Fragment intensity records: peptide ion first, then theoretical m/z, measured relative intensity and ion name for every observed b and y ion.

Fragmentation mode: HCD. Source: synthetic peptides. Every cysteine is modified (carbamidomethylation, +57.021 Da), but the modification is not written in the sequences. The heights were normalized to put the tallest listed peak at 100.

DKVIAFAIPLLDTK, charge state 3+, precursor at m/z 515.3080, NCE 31
147.113 4% <y1>
244.129 1% <b2>
248.160 18% <y2>
337.697 1% <b6(2+)>
343.198 2% <b3>
343.708 27% <y6(2+)>
363.187 5% <y3>
373.216 3% <b7(2+)>
456.282 3% <b4>
476.271 11% <y4>
527.319 9% <b5>
589.356 8% <y5>
674.387 17% <b6>
686.408 100% <y6>
745.424 52% <b7>
799.492 3% <y7>
858.508 6% <b8>

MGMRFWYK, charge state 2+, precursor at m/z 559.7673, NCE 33
147.113 100% <y1>
189.069 10% <b2>
310.176 48% <y2>
405.183 7% <b6(2+)>
465.736 3% <y6(2+)>
476.211 23% <b4>
486.715 6% <b7(2+)>
494.247 13% <y7(2+)>
496.255 6% <y3>
623.279 23% <b5>
643.324 5% <y4>
799.425 7% <y5>
809.359 88% <b6>
930.465 8% <y6>
972.422 60% <b7>
987.487 43% <y7>

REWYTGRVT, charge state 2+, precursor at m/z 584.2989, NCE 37
120.066 12% <y1>
219.134 9% <y2>
286.151 15% <b2>
368.674 2% <b5(2+)>
375.235 2% <y3>
432.257 8% <y4>
472.230 11% <b3>
475.236 100% <b7(2+)>
524.770 8% <b8(2+)>
533.304 13% <y5>
635.294 30% <b4>
696.367 20% <y6>
736.341 22% <b5>
793.363 27% <b6>
882.447 34% <y7>
1011.489 23% <y8>

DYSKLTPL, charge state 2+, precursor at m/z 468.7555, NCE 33
132.102 23% <y1>
229.155 100% <y2>
279.098 10% <b2>
330.202 9% <y3>
366.130 4% <b3>
494.225 3% <b4>
571.381 2% <y5>
607.309 5% <b5>
658.413 26% <y6>
708.356 18% <b6>

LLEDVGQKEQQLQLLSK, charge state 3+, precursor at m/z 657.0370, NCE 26
147.113 2% <y1>
227.175 31% <b2>
234.145 7% <y2>
294.689 1% <y5(2+)>
347.229 4% <y3>
351.231 1% <y6(2+)>
356.218 5% <b3>
415.261 1% <y7(2+)>
460.313 4% <y4>
471.245 6% <b4>
479.290 1% <y8(2+)>
506.769 1% <b9(2+)>
570.313 4% <b5>
570.798 1% <b10(2+)>
588.372 5% <y5>
607.859 5% <y10(2+)>
627.335 1% <b6>
634.828 2% <b11(2+)>
671.888 3% <y11(2+)>
700.399 43% <y12(2+)>
749.933 19% <y13(2+)>
755.393 2% <b7>
755.399 2% <b13(2+)>
807.446 33% <y14(2+)>
811.941 1% <b14(2+)>
829.514 3% <y7>
868.483 1% <b15(2+)>
871.968 100% <y15(2+)>
883.488 1% <b8>
928.510 15% <y16(2+)>
957.573 2% <y8>
1012.531 1% <b9>
1086.615 3% <y9>
1140.589 1% <b10>
1214.710 1% <y10>
1268.648 1% <b11>
1381.732 1% <b12>
1509.791 1% <b13>

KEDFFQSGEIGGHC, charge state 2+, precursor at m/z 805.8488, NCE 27
179.048 100% <y1>
258.145 11% <b2>
316.107 13% <y2>
373.129 7% <y3>
373.172 9% <b3>
430.150 20% <y4>
667.309 8% <b5>
716.828 34% <b13(2+)>
729.298 7% <y7>
795.367 11% <b6>
816.331 14% <y8>
944.389 9% <y9>
1091.458 10% <y10>
1181.547 15% <b10>
1238.526 8% <y11>
1295.590 10% <b12>
1353.553 12% <y12>
1432.649 11% <b13>

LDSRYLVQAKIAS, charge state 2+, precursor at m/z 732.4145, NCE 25
106.050 1% <y1>
177.087 1% <y2>
229.118 2% <b2>
290.171 3% <y3>
418.266 6% <y4>
472.251 1% <b4>
489.303 4% <y5>
523.785 5% <b9(2+)>
574.843 1% <y10(2+)>
587.833 21% <b10(2+)>
617.362 3% <y6>
618.359 62% <y11(2+)>
644.375 100% <b11(2+)>
716.430 2% <y7>
748.399 7% <b6>
847.467 14% <b7>
975.526 15% <b8>
1046.563 23% <b9>
1174.658 10% <b10>